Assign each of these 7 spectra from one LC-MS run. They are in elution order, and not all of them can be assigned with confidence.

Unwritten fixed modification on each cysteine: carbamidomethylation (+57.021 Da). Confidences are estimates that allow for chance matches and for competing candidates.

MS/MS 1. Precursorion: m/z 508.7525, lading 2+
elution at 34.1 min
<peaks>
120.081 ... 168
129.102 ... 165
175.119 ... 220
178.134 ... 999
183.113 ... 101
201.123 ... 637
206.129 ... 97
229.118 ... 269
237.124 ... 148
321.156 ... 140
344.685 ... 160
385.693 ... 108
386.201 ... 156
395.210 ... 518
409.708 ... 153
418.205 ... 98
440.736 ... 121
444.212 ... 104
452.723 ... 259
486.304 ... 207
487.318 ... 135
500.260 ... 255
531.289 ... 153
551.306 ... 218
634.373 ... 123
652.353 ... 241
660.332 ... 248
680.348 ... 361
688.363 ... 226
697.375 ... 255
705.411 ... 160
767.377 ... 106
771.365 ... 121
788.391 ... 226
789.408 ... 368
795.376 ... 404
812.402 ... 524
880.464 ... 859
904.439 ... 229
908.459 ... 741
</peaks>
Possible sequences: {"DLQELQDR": 0.90}
Annotation:
175.119 → y1
201.123 → a2
229.118 → b2
385.693 → y6-H2O 2+
418.205 → y3
531.289 → y4
660.332 → y5
771.365 → y6-NH3
788.391 → y6

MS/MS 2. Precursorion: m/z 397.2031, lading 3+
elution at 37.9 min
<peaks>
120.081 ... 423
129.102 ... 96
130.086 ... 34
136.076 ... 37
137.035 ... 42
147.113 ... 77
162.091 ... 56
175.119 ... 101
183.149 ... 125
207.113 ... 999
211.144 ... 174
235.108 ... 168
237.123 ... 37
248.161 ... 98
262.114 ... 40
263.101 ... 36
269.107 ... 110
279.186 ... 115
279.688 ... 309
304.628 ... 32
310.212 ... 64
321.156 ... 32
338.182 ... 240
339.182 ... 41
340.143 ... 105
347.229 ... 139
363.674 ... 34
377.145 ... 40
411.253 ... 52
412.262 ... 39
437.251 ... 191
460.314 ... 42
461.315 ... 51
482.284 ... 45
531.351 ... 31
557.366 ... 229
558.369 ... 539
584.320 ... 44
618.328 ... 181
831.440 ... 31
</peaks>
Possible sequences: no reliable match

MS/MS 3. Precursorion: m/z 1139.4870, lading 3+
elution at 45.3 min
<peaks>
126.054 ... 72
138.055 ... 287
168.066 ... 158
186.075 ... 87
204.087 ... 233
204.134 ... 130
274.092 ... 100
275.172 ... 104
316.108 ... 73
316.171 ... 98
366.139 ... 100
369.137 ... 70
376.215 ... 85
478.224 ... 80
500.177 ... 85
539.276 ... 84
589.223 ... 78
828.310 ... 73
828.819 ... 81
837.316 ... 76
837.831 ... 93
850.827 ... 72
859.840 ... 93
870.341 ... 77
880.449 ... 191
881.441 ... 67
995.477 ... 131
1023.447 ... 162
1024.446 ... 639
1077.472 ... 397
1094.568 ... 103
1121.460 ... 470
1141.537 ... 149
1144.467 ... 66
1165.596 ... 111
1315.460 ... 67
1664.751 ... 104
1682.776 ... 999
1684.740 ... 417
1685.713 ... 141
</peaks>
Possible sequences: no confident match

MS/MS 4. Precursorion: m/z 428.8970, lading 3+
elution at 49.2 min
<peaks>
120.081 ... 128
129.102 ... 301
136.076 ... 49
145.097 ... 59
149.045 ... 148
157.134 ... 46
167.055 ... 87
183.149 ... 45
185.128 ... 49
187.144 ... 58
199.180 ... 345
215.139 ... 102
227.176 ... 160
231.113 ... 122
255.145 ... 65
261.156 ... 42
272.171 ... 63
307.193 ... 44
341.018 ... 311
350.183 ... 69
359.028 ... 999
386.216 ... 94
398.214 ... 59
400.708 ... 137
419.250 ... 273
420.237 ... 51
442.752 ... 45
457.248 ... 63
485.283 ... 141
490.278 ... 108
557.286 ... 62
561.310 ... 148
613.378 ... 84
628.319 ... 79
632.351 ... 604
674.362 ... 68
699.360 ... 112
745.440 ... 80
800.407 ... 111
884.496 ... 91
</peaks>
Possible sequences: {"LNGSITSPGWPR": 0.55}
Annotation:
255.145 → y2-NH3
272.171 → y2
350.183 → y6 2+
400.708 → y7 2+
457.248 → y8 2+
699.360 → y6
800.407 → y7

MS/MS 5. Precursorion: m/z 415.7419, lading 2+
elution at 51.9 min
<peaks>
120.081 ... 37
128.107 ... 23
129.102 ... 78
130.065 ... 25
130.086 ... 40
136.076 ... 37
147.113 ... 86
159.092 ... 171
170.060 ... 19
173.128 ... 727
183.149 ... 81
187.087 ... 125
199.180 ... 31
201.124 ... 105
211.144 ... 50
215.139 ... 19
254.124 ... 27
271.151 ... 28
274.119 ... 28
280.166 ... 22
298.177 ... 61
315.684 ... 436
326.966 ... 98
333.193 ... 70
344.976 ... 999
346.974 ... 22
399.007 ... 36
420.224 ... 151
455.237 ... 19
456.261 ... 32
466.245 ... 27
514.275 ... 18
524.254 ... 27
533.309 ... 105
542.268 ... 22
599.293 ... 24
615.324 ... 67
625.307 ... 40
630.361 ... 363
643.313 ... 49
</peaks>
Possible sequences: {"SIPLSWK": 0.90}
Annotation:
129.102 → y1-H2O
130.086 → y1-NH3
147.113 → y1
159.092 → imm(W)
173.128 → a2
183.149 → int. IP-CO
201.124 → b2
211.144 → int. IP
274.119 → int. SW
280.166 → b3-H2O
298.177 → b3
315.684 → y5 2+
333.193 → y2
420.224 → y3
533.309 → y4
630.361 → y5

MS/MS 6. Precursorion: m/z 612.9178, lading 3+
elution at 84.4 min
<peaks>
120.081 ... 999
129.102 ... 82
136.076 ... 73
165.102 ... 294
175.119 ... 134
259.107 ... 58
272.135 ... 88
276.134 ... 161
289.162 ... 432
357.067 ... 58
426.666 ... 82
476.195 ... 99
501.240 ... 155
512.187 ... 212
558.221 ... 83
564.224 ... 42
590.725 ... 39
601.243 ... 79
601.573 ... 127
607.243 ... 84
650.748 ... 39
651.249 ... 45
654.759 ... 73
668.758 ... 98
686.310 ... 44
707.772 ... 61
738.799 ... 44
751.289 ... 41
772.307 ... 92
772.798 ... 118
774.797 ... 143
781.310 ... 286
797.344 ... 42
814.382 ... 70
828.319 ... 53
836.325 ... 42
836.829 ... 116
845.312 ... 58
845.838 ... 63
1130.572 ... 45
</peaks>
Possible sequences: unidentified

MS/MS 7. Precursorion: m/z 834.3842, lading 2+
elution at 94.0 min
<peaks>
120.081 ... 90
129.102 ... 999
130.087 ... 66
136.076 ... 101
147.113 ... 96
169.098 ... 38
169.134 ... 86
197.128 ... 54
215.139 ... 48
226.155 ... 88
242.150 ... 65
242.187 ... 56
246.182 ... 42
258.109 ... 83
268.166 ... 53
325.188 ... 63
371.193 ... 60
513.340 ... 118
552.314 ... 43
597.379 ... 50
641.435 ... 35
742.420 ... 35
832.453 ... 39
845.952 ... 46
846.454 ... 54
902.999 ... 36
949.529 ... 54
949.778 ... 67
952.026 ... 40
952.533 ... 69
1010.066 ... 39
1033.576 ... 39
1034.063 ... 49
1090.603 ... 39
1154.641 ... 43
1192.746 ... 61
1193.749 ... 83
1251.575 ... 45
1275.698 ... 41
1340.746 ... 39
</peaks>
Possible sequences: none found

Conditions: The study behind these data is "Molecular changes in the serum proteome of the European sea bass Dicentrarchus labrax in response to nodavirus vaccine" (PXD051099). This one is from Dicentrarchus labrax. Serum proteins run briefly into SDS-PAGE, excised as a single band, trypsin digested; peptides separated by reverse-phase nanoLC (Vanquish Neo) and analysed label-free on an Orbitrap Exploris 480. Sample conditions: material: blood serum. Digested with trypsin. Instrument = Orbitrap Exploris 480.